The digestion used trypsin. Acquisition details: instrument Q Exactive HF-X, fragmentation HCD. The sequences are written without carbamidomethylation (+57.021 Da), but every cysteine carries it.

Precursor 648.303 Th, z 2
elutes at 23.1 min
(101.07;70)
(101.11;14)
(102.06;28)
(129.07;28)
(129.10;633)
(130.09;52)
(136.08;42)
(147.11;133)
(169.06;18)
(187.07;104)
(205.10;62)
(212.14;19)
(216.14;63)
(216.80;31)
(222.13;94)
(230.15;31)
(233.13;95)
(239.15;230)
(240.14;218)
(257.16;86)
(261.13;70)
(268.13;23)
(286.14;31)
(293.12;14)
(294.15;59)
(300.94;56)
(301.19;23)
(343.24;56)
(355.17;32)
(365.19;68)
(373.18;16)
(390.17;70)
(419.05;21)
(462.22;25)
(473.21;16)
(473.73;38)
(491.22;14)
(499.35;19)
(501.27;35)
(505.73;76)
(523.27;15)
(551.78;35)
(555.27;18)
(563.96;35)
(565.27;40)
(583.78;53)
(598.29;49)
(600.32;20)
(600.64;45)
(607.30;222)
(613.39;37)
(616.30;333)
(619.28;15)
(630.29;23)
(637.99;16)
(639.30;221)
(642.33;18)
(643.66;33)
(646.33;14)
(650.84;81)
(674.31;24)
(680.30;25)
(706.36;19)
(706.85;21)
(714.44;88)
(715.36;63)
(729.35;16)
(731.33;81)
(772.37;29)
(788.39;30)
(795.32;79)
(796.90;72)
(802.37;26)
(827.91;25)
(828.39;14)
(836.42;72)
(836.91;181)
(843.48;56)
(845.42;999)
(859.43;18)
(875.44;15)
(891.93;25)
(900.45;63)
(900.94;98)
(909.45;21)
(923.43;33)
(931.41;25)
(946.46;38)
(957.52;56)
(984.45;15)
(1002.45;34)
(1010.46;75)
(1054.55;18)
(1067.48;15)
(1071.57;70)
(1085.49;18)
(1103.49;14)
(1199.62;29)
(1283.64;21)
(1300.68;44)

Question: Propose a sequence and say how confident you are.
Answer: EGVSKDDAEAM(ox)K - confident

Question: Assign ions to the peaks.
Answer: 101.11 [imm K] | 102.06 [a1] | 129.10 [y1-H2O] | 130.09 [y1-NH3] | 147.11 [y1] | 169.06 [b2-H2O] | 187.07 [b2] | 230.15 [y2-CH4SO] | 268.13 [b3-H2O] | 286.14 [b3] | 294.15 [y2] | 301.19 [y3-CH4SO] | 355.17 [b4-H2O] | 365.19 [y3] | 373.18 [b4] | 462.22 [y8(2+)] | 473.73 [y9-CH4SO(2+)] | 501.27 [b5] | 505.73 [y9(2+)] | 523.27 [y10-CH4SO(2+)] | 551.78 [y11-CH4SO(2+)] | 555.27 [y10(2+)] | 565.27 [y5] | 583.78 [y11(2+)] | 598.29 [b6-H2O] | 616.30 [b6] | 639.30 [prec-H2O(2+)] | 680.30 [y6] | 731.33 [b7] | 795.32 [y7] | 802.37 [b8] | 859.43 [y8-CH4SO] | 923.43 [y8] | 931.41 [b9] | 946.46 [y9-CH4SO] | 984.45 [b10-H2O] | 1002.45 [b10] | 1010.46 [y9] | 1085.49 [b11-CH4SO]

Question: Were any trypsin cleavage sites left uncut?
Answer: Cleavage was missed after K5, for a total of 1.

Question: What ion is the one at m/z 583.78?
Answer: Assignment for m/z 583.78: y11(2+), i.e. the last 11 residues (GVSKDDAEAMK), charge 2+.

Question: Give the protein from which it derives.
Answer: Large ribosomal subunit protein bL12 (rplL, A0A2R7ZU75, Carnobacterium divergens), residues 97 to 108.

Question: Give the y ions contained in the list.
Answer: y1, y2, y3, y5, y6, y7, y8, y9, y10 and y11.